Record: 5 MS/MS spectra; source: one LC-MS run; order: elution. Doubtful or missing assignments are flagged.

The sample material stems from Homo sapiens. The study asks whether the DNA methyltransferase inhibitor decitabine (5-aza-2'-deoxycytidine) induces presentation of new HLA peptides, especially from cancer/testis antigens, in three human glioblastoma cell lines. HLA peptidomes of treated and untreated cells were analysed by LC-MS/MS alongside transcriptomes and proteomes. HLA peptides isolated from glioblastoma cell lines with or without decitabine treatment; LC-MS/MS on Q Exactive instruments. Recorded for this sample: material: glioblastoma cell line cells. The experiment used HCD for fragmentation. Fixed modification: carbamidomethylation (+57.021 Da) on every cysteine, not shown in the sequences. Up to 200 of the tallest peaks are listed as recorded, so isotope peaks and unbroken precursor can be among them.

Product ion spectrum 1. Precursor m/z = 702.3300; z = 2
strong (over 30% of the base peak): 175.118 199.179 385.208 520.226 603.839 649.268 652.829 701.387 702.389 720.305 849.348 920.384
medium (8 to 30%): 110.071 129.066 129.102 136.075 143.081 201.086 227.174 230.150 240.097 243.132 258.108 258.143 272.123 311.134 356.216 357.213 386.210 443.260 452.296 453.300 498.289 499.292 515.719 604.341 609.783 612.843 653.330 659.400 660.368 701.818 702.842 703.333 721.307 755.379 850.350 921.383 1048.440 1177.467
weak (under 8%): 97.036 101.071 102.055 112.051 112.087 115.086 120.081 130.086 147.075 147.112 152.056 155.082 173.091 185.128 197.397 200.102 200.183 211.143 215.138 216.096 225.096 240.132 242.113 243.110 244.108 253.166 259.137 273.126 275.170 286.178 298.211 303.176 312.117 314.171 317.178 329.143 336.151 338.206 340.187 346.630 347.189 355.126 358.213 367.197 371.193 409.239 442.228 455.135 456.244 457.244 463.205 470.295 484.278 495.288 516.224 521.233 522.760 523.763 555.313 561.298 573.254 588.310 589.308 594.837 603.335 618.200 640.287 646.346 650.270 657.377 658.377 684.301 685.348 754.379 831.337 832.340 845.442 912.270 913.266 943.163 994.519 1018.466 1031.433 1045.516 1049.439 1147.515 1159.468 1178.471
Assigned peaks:
ion	m/z
a2	199.18
y6	720.31
y4	520.23
y5	649.27
y8	920.38
y7	849.35
y1	175.12
b2	227.17
internal AEG-H2O	240.10
internal AEA	272.12
y9	1048.44
y9-H2O 2+	515.72
y6 isotope	721.31
y8 isotope	921.38
y7 isotope	850.35
internal EQA-H2O	311.13
b3	356.22
internal AEG	258.11
imm. Q	101.07
y7-H2O	831.34
internal AEA isotope	273.13
y9-H2O 2+ isotope	516.22
imm. E	102.06
y5 isotope	650.27
y4 isotope	521.23
y9 isotope	1049.44
internal LEQA	442.23
internal LEQ	371.19
internal EQA	329.14
b3-H2O	338.21
y2	303.18
y7-H2O isotope	832.34
y3	463.21
y10-H2O	1159.47
b5	555.31
a2 isotope	200.18
b4	484.28
imm. R-NH3	112.09
Candidate: LLEQAEAEGCQR
Reliability: 0.99

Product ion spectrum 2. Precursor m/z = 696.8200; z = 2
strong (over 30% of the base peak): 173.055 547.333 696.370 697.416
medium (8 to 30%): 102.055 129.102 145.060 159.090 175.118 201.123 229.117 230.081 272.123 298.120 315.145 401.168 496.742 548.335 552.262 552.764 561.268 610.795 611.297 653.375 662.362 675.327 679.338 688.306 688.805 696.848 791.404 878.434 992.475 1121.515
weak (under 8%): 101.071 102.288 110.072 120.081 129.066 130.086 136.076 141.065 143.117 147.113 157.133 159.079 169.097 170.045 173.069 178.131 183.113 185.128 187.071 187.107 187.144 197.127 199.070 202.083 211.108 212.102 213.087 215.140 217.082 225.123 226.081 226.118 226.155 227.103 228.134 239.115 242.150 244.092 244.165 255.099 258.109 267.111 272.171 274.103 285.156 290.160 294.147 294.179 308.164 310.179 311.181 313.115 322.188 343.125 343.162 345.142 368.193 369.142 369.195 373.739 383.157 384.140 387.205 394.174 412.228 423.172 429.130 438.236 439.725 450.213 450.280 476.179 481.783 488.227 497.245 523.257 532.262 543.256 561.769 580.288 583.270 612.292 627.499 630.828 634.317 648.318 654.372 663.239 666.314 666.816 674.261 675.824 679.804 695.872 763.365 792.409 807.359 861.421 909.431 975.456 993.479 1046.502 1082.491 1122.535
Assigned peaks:
ion	m/z
y4	547.33
b1	173.06
y4 isotope	548.34
y7	878.43
b2	272.12
y8	992.48
imm. E	102.06
prec-NH3 2+	688.31
y1	175.12
internal VE	229.12
y10 2+	610.80
y9	1121.52
y10 2+ isotope	611.30
y8 2+	496.74
internal VE-CO	201.12
prec-NH3 2+ isotope	688.81
a1	145.06
y9-H2O 2+	552.26
y6	791.40
y5	662.36
b3	401.17
y9-H2O 2+ isotope	552.76
y9 2+	561.27
y8 isotope	993.48
y2	322.19
internal SE	217.08
y8-NH3	975.46
internal NS	202.08
y6 isotope	792.41
y8 2+ isotope	497.25
y9 2+ isotope	561.77
internal EN	244.09
internal VEN	343.16
internal DP	213.09
imm. F	120.08
b3-H2O	383.16
internal VE-H2O	211.11
internal PK	226.16
y6-H2O 2+	387.21
y7 2+	439.73
y8-NH3 2+	488.23
internal SE-H2O	199.07
internal EN-H2O	226.08
y3	450.28
Candidate: (carb)-EVENSEDPKFR
Reliability: 0.99

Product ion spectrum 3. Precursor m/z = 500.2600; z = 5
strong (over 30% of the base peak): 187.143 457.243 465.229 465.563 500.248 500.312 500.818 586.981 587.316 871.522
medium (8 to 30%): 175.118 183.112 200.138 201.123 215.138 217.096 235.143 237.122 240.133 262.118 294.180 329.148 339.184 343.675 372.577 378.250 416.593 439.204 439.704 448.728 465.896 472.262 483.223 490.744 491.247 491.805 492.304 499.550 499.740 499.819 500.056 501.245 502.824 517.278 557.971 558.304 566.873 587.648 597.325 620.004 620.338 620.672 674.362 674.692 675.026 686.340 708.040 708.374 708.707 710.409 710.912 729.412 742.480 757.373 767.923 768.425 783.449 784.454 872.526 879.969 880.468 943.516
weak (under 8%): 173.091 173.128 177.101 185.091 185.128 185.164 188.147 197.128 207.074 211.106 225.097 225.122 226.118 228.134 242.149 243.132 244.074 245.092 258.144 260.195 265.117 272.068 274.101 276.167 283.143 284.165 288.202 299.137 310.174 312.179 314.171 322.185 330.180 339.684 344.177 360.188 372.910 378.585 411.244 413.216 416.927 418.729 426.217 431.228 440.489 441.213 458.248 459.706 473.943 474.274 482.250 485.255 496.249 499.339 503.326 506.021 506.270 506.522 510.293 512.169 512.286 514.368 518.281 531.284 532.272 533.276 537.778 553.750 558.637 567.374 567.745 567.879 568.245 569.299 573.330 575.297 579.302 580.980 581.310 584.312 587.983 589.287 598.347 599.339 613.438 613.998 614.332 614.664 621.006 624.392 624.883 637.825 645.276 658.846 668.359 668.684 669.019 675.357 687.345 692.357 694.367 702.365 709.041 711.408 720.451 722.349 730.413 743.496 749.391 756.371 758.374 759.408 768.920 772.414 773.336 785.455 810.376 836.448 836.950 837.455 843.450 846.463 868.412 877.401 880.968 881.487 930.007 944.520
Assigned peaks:
ion	m/z
y15 3+	586.98
y15 3+ isotope	587.32
y17 3+	674.36
y16 3+	620.00
y12 2+	710.41
y16 3+ isotope	620.34
y17 3+ isotope	674.69
y1	175.12
b2	262.12
y18 3+ isotope	708.37
y18 3+	708.04
y13 2+	767.92
y15 3+ 2nd isotope	587.65
y17 3+ 2nd isotope	675.03
y14 3+	557.97
y9 3+	378.25
y16 3+ 2nd isotope	620.67
y10 3+	416.59
y14 3+ isotope	558.30
y13 2+ isotope	768.43
y8 2+	502.82
y9 2+	566.87
y15 2+ isotope	880.47
y12 2+ isotope	710.91
y18 3+ 2nd isotope	708.71
y15 2+	879.97
b2-NH3	245.09
y9 2+ isotope	567.37
y12 2+ 2nd isotope	711.41
y10 2+	624.39
y8 2+ isotope	503.33
y10 3+ isotope	416.93
y9 3+ isotope	378.59
y14 3+ 2nd isotope	558.64
y16 3+ 3rd isotope	621.01
y6	720.45
y12 3+	473.94
y15 3+ 3rd isotope	587.98
y18 3+ 3rd isotope	709.04
y17 3+ 3rd isotope	675.36
y3	411.24
y14 2+ isotope	836.95
y15 2+ 2nd isotope	880.97
y14 2+ 2nd isotope	837.46
y13-NH3 2+	759.41
y12 3+ isotope	474.27
y14 2+	836.45
y2	312.18
y13 3+	512.29
y9 2+ 2nd isotope	567.88
Candidate: FNLTYVSHDGDDKKRPVIVHR with an M+1 precursor
Reliability: 0.70
Runners-up: FN(deam)LTYVSHDGDDKKRPVIVHR, 0.20
The extra dalton could be deamidation or an isotope peak.

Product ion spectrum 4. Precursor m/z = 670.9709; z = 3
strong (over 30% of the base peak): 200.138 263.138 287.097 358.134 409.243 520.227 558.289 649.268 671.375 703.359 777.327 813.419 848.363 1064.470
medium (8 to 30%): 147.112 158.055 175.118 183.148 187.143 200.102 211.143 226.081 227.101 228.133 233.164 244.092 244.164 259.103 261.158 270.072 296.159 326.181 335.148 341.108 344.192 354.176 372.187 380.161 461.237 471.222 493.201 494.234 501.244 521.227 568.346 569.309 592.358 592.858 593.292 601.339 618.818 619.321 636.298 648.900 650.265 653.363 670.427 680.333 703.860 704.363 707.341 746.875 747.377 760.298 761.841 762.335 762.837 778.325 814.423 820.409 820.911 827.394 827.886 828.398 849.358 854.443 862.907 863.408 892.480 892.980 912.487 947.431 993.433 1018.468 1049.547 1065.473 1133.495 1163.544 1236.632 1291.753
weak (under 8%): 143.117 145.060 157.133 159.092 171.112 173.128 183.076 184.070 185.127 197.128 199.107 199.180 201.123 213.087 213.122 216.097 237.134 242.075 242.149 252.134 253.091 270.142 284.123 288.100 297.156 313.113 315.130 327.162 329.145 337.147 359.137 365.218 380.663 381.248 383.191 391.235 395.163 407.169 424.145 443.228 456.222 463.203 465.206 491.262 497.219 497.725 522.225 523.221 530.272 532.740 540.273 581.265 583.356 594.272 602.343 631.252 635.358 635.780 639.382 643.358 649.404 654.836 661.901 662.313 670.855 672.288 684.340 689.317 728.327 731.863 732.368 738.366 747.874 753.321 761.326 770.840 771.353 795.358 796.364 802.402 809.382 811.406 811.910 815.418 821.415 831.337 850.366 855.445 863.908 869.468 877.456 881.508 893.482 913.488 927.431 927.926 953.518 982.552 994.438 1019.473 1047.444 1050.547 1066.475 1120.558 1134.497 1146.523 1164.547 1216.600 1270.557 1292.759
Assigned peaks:
ion	m/z
y4	520.23
y5	649.27
b2	287.10
y7	848.36
b3	358.13
b10	1064.47
y6	777.33
y15 2+	827.39
y1	175.12
y14-NH3 2+	762.34
b10 isotope	1065.47
b1	158.06
y6-H2O 2+	380.16
a2	259.10
y4 isotope	521.23
y6-NH3	760.30
y5 isotope	650.27
b3-NH3	341.11
b9	993.43
y14-NH3 2+ isotope	762.84
b2-NH3	270.07
y14-H2O 2+	761.84
y6 isotope	778.33
b11	1163.54
y2	335.15
y10	1133.50
y16 2+ isotope	863.41
y16 2+	862.91
b4	471.22
y8	947.43
y9	1018.47
b9 2+	497.22
y11 2+	635.78
internal QEG	315.13
y6-H2O 2+ isotope	380.66
b10-NH3	1047.44
internal AVA	242.15
b9 isotope	994.44
b11 isotope	1164.55
internal AAHD	395.16
y14 2+	770.84
y17 2+	927.43
y10 isotope	1134.50
y11	1270.56
b3 isotope	359.14
b10 2+	532.74
y16 2+ 2nd isotope	863.91
y3	463.20
internal AQE	329.15
y17 2+ isotope	927.93
b5-H2O	581.27
b10 2nd isotope	1066.48
y7-NH3	831.34
y9 isotope	1019.47
y5-H2O	631.25
b2 isotope	288.10
Candidate: (carb)-NEAIQAAHDAVAQEGQCR
Reliability: 0.99

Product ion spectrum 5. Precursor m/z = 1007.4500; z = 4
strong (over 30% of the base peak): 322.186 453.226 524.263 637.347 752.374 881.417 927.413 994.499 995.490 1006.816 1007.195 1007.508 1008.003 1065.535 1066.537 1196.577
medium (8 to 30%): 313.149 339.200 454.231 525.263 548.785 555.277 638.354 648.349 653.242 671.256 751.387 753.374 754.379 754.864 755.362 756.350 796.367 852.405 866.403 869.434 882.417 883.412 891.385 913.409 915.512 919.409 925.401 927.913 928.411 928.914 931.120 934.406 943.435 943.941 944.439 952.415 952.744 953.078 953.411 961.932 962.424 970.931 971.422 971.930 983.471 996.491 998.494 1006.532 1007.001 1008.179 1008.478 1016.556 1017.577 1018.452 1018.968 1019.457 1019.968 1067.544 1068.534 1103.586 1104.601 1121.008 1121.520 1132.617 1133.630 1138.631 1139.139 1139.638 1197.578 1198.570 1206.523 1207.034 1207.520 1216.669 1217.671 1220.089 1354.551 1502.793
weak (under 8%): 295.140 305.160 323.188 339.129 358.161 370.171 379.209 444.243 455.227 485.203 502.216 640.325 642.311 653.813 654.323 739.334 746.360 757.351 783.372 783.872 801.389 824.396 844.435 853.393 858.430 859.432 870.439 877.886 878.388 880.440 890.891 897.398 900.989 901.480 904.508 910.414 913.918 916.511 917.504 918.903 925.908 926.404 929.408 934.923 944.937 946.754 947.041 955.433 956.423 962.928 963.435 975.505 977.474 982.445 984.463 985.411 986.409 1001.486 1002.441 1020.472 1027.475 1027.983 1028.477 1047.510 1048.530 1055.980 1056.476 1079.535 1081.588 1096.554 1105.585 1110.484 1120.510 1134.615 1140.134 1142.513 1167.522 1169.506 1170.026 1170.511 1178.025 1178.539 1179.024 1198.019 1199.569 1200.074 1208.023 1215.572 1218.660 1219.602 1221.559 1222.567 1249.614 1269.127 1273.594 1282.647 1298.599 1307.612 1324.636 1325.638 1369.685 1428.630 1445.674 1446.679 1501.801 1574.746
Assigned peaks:
ion	m/z
y3	453.23
y9	1065.54
y7	881.42
y4	524.26
y6	752.37
y2	322.19
y8	994.50
y9 isotope	1066.54
y5	637.35
y10	1196.58
y7 isotope	882.42
y10 isotope	1197.58
y6 isotope	753.37
y4 isotope	525.26
y3 isotope	454.23
y9 2nd isotope	1067.54
y13 2+	754.86
y13 2+ isotope	755.36
y7 2nd isotope	883.41
internal PSQ	313.15
y6 2nd isotope	754.38
y5 isotope	638.35
y17-NH3 2+	925.40
y17-NH3 2+ isotope	925.91
y2 isotope	323.19
y11	1324.64
internal PSQ-H2O	295.14
internal LED	358.16
internal GPSQ	370.17
y14 2+	783.37
y11-NH3	1307.61
y11 isotope	1325.64
y8-NH3	977.47
y17-NH3 2+ 2nd isotope	926.40
y2-NH3	305.16
y14 2+ isotope	783.87
y11-H2O 2+	653.81
Candidate: (carb)-M(ox)AAISESNINLCGSHCGVSIGEDGPSQMALEDLAMFR
Reliability: 0.90